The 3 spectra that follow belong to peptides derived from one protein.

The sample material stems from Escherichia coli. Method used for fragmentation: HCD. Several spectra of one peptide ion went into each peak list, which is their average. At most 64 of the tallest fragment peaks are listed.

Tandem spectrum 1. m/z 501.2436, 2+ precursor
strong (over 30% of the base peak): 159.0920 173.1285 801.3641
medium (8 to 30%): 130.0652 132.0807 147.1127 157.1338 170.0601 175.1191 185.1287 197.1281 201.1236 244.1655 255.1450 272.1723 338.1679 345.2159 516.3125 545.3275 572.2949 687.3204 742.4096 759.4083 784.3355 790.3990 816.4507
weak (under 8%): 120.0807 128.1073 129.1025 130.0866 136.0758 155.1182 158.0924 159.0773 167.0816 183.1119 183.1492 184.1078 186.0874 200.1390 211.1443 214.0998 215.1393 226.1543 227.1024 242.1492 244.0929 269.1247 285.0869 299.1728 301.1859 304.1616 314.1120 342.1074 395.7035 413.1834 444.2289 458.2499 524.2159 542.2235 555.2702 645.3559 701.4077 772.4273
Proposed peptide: SINDNWPR, 0.99
Peak assignments: {"a2+": 173.1285, "y6+": 801.3641, "imm(W)": 159.0920, "y4+": 572.2949, "y1+": 175.1191, "y2+": 272.1723, "y6-NH3+": 784.3355, "b2+": 201.1236, "y2-NH3+": 255.1450, "y5+": 687.3204, "y3+": 458.2499, "y1-NH3+": 158.0924, "y4-NH3+": 555.2702, "b2-H2O+": 183.1119}

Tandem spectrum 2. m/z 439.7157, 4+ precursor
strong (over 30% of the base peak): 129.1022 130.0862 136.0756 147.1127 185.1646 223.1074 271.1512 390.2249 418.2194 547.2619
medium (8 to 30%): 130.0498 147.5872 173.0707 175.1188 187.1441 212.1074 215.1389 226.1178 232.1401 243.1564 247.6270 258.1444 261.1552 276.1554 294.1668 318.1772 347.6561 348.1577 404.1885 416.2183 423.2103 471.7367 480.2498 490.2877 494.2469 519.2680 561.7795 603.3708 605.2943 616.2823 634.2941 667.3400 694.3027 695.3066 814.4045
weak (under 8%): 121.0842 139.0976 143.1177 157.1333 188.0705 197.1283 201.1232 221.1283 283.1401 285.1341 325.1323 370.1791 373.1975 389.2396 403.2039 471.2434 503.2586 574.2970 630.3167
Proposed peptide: RGGFESYQERVEGNK, 0.99
Peak assignments: {"y1-H2O+": 129.1022, "b4+": 418.2194, "a4+": 390.2249, "b3+": 271.1512, "y1+": 147.1127, "y1-NH3+": 130.0862, "b5+": 547.2619, "y8++": 480.2498, "y10++": 605.2943, "a3+": 243.1564, "y8-NH3++": 471.7367, "b6+": 634.2941, "y3+": 318.1772, "a5+": 519.2680, "b6-H2O+": 616.2823, "y2+": 261.1552, "b10+++": 404.1885, "y9++": 561.7795, "y7++": 416.2183, "y7-NH3+": 814.4045, "y8-H2O++": 471.2434}

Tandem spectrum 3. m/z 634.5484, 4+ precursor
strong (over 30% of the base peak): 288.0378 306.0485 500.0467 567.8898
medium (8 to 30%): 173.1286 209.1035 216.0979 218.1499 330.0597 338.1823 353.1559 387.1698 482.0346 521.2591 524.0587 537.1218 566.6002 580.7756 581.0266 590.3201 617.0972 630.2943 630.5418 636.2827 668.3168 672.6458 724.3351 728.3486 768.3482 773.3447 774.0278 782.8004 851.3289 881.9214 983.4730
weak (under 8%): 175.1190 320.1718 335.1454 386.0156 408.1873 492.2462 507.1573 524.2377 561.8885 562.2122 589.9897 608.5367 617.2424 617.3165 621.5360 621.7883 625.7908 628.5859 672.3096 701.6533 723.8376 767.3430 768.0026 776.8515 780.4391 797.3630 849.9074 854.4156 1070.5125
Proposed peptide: SQHNEKNPHQHQSPLHDSSEAK, 0.99
Peak assignments: {"y2+": 218.1499, "y20++++ 13C": 581.0266, "y7+": 773.3447, "y20+++": 774.0278, "y20++++": 580.7756, "y6+": 636.2827, "y7++": 387.1698, "b15++": 881.9214, "parent-NH3++++": 630.2943, "b6+": 724.3351, "b13-NH3++": 768.3482, "parent-NH3++++ 13C": 630.5418, "y4-NH3++": 209.1035, "y19+++": 728.3486, "y15+++": 566.6002, "b3+": 353.1559, "b2+": 216.0979, "y5+": 521.2591, "y9+": 983.4730, "b17+++ 13C": 672.6458, "y12++": 668.3168, "b3-H2O+": 335.1454, "y13-NH3++": 723.8376, "b13++": 776.8515, "y9++": 492.2462, "y10+": 1070.5125, "b17+++": 672.3096}

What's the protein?
Catalase HPII (katE, P21179).

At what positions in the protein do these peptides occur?
SQHNEKNPHQHQSPLHDSSEAK (2-23), SINDNWPR (464-471), RGGFESYQERVEGNK (479-493).

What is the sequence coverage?
45 out of 753 residues (6%).